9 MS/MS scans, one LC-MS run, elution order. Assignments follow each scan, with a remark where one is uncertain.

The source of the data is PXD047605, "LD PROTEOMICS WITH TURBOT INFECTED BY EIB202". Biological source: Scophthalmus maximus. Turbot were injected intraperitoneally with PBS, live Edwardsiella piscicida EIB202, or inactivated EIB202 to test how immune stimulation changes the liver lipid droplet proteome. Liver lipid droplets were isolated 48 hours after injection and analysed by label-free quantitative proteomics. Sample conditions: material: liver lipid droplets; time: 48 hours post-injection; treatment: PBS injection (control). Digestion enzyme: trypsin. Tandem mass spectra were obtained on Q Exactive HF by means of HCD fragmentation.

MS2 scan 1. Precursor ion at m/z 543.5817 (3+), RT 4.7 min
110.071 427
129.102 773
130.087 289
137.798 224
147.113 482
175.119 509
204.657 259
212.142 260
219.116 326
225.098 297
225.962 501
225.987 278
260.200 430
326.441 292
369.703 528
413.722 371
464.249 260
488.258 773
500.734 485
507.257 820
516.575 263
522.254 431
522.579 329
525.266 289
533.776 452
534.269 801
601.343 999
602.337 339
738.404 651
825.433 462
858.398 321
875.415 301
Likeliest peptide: unknown

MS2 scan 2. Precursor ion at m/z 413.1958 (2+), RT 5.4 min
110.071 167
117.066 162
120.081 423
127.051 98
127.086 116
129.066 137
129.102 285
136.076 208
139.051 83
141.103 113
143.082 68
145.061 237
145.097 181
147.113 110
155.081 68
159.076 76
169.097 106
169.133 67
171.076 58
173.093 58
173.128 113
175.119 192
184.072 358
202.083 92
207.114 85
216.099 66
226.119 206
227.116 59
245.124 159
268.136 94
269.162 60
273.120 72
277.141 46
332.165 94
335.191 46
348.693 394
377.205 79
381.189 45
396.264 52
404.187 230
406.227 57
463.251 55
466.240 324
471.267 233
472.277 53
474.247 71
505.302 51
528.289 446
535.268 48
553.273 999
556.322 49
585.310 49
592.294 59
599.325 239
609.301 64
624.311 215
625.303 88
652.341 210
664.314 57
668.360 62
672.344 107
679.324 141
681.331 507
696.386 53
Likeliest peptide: GSGASGSFR (more likely than not, 80%)
Ions assigned:
110.071 167 ?
117.066 162 a2
120.081 423 F immonium
127.051 98 b2-H2O
127.086 116 ?
129.066 137 internal GA
129.102 285 ?
136.076 208 ?
139.051 83 ?
141.103 113 ?
143.082 68 ?
145.061 237 b2
145.097 181 ?
147.113 110 ?
155.081 68 ?
159.076 76 internal AS
169.097 106 ?
169.133 67 ?
171.076 58 ?
173.093 58 ?
173.128 113 ?
175.119 192 y1
184.072 358 b3-H2O
202.083 92 b3
207.114 85 ?
216.099 66 internal SGA
226.119 206 ?
227.116 59 ?
245.124 159 a4
268.136 94 y5-H2O++
269.162 60 ?
273.120 72 b4
277.141 46 y5++
332.165 94 y7-H2O++
335.191 46 ?
348.693 394 ?
377.205 79 ?
381.189 45 ?
396.264 52 ?
404.187 230 ?
406.227 57 ?
463.251 55 ?
466.240 324 y4
471.267 233 ?
472.277 53 ?
474.247 71 ?
505.302 51 ?
528.289 446 ?
535.268 48 y5-H2O
553.273 999 y5
556.322 49 ?
585.310 49 ?
592.294 59 ?
599.325 239 ?
609.301 64 ?
624.311 215 y6
625.303 88 ?
652.341 210 ?
664.314 57 ?
668.360 62 ?
672.344 107 ?
679.324 141 ?
681.331 507 y7
696.386 53 ?

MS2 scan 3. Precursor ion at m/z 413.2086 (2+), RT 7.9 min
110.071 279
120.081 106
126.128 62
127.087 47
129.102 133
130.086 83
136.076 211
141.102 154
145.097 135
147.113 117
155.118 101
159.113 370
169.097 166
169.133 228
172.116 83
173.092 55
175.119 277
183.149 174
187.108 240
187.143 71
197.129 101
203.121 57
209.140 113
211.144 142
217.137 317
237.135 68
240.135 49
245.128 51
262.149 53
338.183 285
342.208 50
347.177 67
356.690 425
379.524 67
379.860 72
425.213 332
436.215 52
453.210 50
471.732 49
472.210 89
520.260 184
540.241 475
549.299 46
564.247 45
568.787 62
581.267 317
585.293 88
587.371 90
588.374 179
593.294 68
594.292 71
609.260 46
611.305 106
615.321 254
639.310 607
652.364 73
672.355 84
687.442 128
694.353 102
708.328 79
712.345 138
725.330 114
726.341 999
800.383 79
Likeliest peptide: VSVDYSR (almost certain, 98%)
Intensity explained: 38%
Bond coverage: 6 of 6
Ions assigned:
110.071 279 ?
120.081 106 ?
126.128 62 ?
127.087 47 ?
129.102 133 ?
130.086 83 ?
136.076 211 Y immonium
141.102 154 ?
145.097 135 ?
147.113 117 ?
155.118 101 ?
159.113 370 a2
169.097 166 b2-H2O
169.133 228 ?
172.116 83 ?
173.092 55 ?
175.119 277 y1
183.149 174 ?
187.108 240 b2
187.143 71 ?
197.129 101 ?
203.121 57 ?
209.140 113 ?
211.144 142 ?
217.137 317 ?
237.135 68 ?
240.135 49 ?
245.128 51 ?
262.149 53 y2
338.183 285 ?
342.208 50 ?
347.177 67 ?
356.690 425 ?
379.524 67 ?
379.860 72 ?
425.213 332 y3
436.215 52 ?
453.210 50 ?
471.732 49 ?
472.210 89 ?
520.260 184 ?
540.241 475 y4
549.299 46 ?
564.247 45 ?
568.787 62 ?
581.267 317 ?
585.293 88 ?
587.371 90 ?
588.374 179 ?
593.294 68 ?
594.292 71 ?
609.260 46 ?
611.305 106 ?
615.321 254 ?
639.310 607 y5
652.364 73 ?
672.355 84 ?
687.442 128 ?
694.353 102 ?
708.328 79 y6-H2O
712.345 138 ?
725.330 114 ?
726.341 999 y6
800.383 79 ?

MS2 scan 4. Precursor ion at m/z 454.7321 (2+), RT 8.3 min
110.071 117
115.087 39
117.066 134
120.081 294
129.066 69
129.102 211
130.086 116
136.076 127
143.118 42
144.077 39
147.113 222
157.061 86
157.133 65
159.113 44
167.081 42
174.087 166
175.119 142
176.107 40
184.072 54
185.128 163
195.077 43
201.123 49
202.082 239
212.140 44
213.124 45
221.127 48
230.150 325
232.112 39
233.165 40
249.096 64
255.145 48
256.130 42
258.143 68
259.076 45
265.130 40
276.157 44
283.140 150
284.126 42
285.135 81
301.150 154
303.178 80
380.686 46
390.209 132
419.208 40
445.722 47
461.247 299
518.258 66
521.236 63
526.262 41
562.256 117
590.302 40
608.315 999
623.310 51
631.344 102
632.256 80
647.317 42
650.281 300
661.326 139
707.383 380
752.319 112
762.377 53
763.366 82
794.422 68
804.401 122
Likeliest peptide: NSVFASQR (almost certain, 99%)
Intensity explained: 45%
Bond coverage: 7 of 7
Ions assigned:
110.071 117 ?
115.087 39 ?
117.066 134 ?
120.081 294 F immonium
129.066 69 ?
129.102 211 ?
130.086 116 ?
136.076 127 ?
143.118 42 ?
144.077 39 ?
147.113 222 ?
157.061 86 ?
157.133 65 ?
159.113 44 ?
167.081 42 ?
174.087 166 a2
175.119 142 y1
176.107 40 ?
184.072 54 b2-H2O
185.128 163 ?
195.077 43 ?
201.123 49 ?
202.082 239 b2
212.140 44 ?
213.124 45 ?
221.127 48 ?
230.150 325 ?
232.112 39 ?
233.165 40 ?
249.096 64 ?
255.145 48 ?
256.130 42 ?
258.143 68 ?
259.076 45 ?
265.130 40 ?
276.157 44 ?
283.140 150 b3-H2O
284.126 42 b3-NH3
285.135 81 ?
301.150 154 b3
303.178 80 y2
380.686 46 ?
390.209 132 y3
419.208 40 ?
445.722 47 precursor-H2O++
461.247 299 y4
518.258 66 ?
521.236 63 ?
526.262 41 ?
562.256 117 ?
590.302 40 y5-H2O
608.315 999 y5
623.310 51 ?
631.344 102 ?
632.256 80 ?
647.317 42 ?
650.281 300 ?
661.326 139 ?
707.383 380 y6
752.319 112 ?
762.377 53 ?
763.366 82 ?
794.422 68 y7
804.401 122 ?

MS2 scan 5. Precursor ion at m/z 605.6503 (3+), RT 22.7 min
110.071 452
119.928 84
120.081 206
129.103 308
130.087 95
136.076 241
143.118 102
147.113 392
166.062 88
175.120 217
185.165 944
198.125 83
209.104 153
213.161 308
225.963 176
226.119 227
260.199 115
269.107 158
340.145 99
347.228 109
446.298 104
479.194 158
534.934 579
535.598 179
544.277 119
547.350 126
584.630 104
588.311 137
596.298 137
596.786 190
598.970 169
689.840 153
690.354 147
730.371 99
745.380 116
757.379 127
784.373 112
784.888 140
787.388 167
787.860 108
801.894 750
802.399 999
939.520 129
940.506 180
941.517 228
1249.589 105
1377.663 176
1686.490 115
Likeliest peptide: VIPQKEDDEDVTVSLK (almost certain, 99%)
Intensity explained: 49%
Bond coverage: 8 of 15
Ions assigned:
110.071 452 ?
119.928 84 ?
120.081 206 ?
129.103 308 y1-H2O
130.087 95 y1-NH3
136.076 241 ?
143.118 102 ?
147.113 392 y1
166.062 88 ?
175.120 217 ?
185.165 944 a2
198.125 83 ?
209.104 153 ?
213.161 308 b2
225.963 176 ?
226.119 227 ?
260.199 115 y2
269.107 158 ?
340.145 99 ?
347.228 109 y3
446.298 104 y4
479.194 158 ?
534.934 579 y14+++
535.598 179 ?
544.277 119 ?
547.350 126 y5
584.630 104 ?
588.311 137 ?
596.298 137 ?
596.786 190 ?
598.970 169 ?
689.840 153 ?
690.354 147 ?
730.371 99 ?
745.380 116 ?
757.379 127 ?
784.373 112 ?
784.888 140 ?
787.388 167 ?
787.860 108 ?
801.894 750 y14++
802.399 999 y14++ iso1
939.520 129 ?
940.506 180 ?
941.517 228 ?
1249.589 105 y11
1377.663 176 y12
1686.490 115 ?

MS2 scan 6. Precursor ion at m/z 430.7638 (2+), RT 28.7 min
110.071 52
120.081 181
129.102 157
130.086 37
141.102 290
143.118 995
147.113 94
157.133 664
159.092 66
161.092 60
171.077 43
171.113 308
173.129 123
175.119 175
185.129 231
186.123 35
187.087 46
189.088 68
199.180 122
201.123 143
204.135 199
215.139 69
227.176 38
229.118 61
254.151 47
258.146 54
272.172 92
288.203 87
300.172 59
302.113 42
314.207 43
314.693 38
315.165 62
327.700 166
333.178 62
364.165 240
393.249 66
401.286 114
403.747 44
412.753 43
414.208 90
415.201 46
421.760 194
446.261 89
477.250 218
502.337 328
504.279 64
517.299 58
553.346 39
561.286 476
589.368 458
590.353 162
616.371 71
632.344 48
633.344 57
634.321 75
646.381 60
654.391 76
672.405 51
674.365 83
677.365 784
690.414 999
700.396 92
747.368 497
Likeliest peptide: GLTSTLLR (almost certain, 98%)
Intensity explained: 36%
Bond coverage: 6 of 7
Ions assigned:
110.071 52 ?
120.081 181 ?
129.102 157 ?
130.086 37 ?
141.102 290 ?
143.118 995 a2
147.113 94 ?
157.133 664 ?
159.092 66 ?
161.092 60 ?
171.077 43 ?
171.113 308 b2
173.129 123 ?
175.119 175 y1
185.129 231 ?
186.123 35 ?
187.087 46 ?
189.088 68 ?
199.180 122 ?
201.123 143 ?
204.135 199 ?
215.139 69 ?
227.176 38 ?
229.118 61 ?
254.151 47 b3-H2O
258.146 54 ?
272.172 92 ?
288.203 87 y2
300.172 59 ?
302.113 42 ?
314.207 43 ?
314.693 38 ?
315.165 62 ?
327.700 166 ?
333.178 62 ?
364.165 240 ?
393.249 66 y7-H2O++
401.286 114 y3
403.747 44 ?
412.753 43 ?
414.208 90 ?
415.201 46 ?
421.760 194 precursor-H2O++
446.261 89 ?
477.250 218 ?
502.337 328 y4
504.279 64 ?
517.299 58 ?
553.346 39 ?
561.286 476 ?
589.368 458 y5
590.353 162 ?
616.371 71 ?
632.344 48 ?
633.344 57 ?
634.321 75 ?
646.381 60 ?
654.391 76 ?
672.405 51 y6-H2O
674.365 83 ?
677.365 784 ?
690.414 999 y6
700.396 92 ?
747.368 497 ?

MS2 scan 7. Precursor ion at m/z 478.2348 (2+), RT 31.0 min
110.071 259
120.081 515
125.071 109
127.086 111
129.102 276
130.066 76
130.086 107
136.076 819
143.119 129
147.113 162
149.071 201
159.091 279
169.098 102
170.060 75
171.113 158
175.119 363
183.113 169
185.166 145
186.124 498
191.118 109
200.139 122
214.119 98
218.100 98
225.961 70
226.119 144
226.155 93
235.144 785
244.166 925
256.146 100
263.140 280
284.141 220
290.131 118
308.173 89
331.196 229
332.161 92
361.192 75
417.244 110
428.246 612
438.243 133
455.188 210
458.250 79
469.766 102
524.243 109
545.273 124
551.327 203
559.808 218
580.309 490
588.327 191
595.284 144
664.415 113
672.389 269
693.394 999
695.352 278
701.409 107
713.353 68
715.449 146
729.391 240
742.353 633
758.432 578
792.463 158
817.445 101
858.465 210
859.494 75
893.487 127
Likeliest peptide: NVFASFDR (about even, 60%)
Ions assigned:
110.071 259 ?
120.081 515 F immonium
125.071 109 ?
127.086 111 ?
129.102 276 ?
130.066 76 ?
130.086 107 ?
136.076 819 ?
143.119 129 ?
147.113 162 ?
149.071 201 ?
159.091 279 ?
169.098 102 ?
170.060 75 ?
171.113 158 ?
175.119 363 y1
183.113 169 ?
185.166 145 ?
186.124 498 a2
191.118 109 ?
200.139 122 ?
214.119 98 b2
218.100 98 ?
225.961 70 ?
226.119 144 ?
226.155 93 ?
235.144 785 ?
244.166 925 ?
256.146 100 ?
263.140 280 ?
284.141 220 ?
290.131 118 ?
308.173 89 ?
331.196 229 ?
332.161 92 ?
361.192 75 b3
417.244 110 ?
428.246 612 ?
438.243 133 ?
455.188 210 ?
458.250 79 ?
469.766 102 ?
524.243 109 y4
545.273 124 ?
551.327 203 ?
559.808 218 ?
580.309 490 ?
588.327 191 ?
595.284 144 y5
664.415 113 ?
672.389 269 ?
693.394 999 ?
695.352 278 ?
701.409 107 ?
713.353 68 ?
715.449 146 ?
729.391 240 ?
742.353 633 y6
758.432 578 ?
792.463 158 ?
817.445 101 ?
858.465 210 ?
859.494 75 ?
893.487 127 ?

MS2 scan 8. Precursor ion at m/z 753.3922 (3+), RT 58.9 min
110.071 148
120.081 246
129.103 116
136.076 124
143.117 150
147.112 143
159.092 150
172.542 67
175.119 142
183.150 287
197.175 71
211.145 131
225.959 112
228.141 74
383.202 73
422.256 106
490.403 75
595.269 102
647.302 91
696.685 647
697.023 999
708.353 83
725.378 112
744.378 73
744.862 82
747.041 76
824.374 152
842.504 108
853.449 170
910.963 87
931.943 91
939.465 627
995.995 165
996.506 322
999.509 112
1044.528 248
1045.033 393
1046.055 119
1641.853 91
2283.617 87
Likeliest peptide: AVPLGDTVVLRPTDGGFSWDR (highly likely, 90%)
Intensity explained: 43%
Bond coverage: 8 of 20
Ions assigned:
110.071 148 ?
120.081 246 F immonium
129.103 116 ?
136.076 124 ?
143.117 150 a2
147.112 143 ?
159.092 150 W immonium
172.542 67 ?
175.119 142 y1
183.150 287 ?
197.175 71 ?
211.145 131 ?
225.959 112 ?
228.141 74 ?
383.202 73 ?
422.256 106 ?
490.403 75 ?
595.269 102 ?
647.302 91 y11++
696.685 647 ?
697.023 999 ?
708.353 83 ?
725.378 112 ?
744.378 73 y13-H2O++
744.862 82 y13-NH3++
747.041 76 ?
824.374 152 y7
842.504 108 ?
853.449 170 y15++
910.963 87 y16++
931.943 91 ?
939.465 627 y17++
995.995 165 y18++
996.506 322 y18++ iso1
999.509 112 ?
1044.528 248 y19++
1045.033 393 y19++ iso1
1046.055 119 ?
1641.853 91 ?
2283.617 87 ?

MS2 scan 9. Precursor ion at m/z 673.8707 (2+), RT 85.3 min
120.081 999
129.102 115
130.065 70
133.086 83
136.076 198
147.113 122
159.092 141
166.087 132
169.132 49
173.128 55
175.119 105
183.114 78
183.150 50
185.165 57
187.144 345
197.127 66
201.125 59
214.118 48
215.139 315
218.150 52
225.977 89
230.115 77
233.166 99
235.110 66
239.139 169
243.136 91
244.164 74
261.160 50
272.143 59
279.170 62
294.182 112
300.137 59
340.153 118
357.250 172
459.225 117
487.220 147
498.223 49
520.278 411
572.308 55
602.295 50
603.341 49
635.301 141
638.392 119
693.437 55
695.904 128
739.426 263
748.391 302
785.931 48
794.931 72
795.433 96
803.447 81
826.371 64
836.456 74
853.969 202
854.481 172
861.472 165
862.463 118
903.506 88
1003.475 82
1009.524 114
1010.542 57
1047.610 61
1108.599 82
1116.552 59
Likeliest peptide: no peptide assigned